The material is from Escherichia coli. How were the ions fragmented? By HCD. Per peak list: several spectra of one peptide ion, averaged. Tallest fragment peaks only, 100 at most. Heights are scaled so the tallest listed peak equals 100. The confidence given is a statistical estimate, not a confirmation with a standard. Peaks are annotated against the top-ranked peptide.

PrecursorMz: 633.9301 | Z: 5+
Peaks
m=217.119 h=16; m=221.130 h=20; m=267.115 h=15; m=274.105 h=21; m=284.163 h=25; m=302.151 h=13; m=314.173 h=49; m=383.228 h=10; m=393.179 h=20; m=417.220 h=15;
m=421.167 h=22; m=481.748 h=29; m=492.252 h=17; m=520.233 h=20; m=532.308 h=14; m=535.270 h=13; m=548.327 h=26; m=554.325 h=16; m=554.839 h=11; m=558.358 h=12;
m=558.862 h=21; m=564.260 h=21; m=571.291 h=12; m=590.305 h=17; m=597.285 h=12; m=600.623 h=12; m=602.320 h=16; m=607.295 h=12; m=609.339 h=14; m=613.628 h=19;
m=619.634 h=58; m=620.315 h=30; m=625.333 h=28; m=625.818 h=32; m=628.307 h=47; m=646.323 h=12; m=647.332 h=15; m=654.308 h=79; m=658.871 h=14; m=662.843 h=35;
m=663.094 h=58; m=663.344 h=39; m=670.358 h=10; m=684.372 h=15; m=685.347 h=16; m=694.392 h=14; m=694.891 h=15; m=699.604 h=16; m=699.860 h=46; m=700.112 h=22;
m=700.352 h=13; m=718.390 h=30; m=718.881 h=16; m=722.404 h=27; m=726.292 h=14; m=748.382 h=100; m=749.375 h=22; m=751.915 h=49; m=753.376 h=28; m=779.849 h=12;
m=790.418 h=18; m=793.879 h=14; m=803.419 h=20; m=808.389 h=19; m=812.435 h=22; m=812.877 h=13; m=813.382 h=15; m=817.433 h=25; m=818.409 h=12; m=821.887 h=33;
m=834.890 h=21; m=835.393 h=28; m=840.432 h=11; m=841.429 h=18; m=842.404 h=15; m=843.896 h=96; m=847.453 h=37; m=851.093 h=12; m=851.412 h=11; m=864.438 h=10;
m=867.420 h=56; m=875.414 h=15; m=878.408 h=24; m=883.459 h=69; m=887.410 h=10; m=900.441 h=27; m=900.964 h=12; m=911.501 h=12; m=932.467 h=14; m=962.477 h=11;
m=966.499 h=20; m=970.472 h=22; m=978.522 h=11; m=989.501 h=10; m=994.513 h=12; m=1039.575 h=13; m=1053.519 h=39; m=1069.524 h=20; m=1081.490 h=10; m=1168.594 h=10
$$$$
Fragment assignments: [(532.308, "y(5)"), (647.332, "y(6)"), (841.429, "y(8)"), (970.472, "y(9)"), (1069.524, "y(10)"), (535.270, "y(10)(2+)"), (1168.594, "y(11)"), (620.315, "y(12)(2+)"), (718.390, "y(14)(2+)"), (864.438, "y(16)(2+)"), (851.093, "y(23)(3+)"), (883.459, "y(24)(3+)"), (932.467, "y(25)(3+)"), (670.358, "b(12)(2+)"), (840.432, "b(23)(3+)"), (597.285, "b(11)-H2O(2+)"), (718.881, "y(14)(2+) iso1")]
Match: VVATFPEDSHKKVEYPVAVVEGHN[+0.9840]NATVK (80%); alternatively VVATFPEDSHKKVEYPVAVVEGHNN[+0.9840]ATVK (5%)
Taxon: Escherichia coli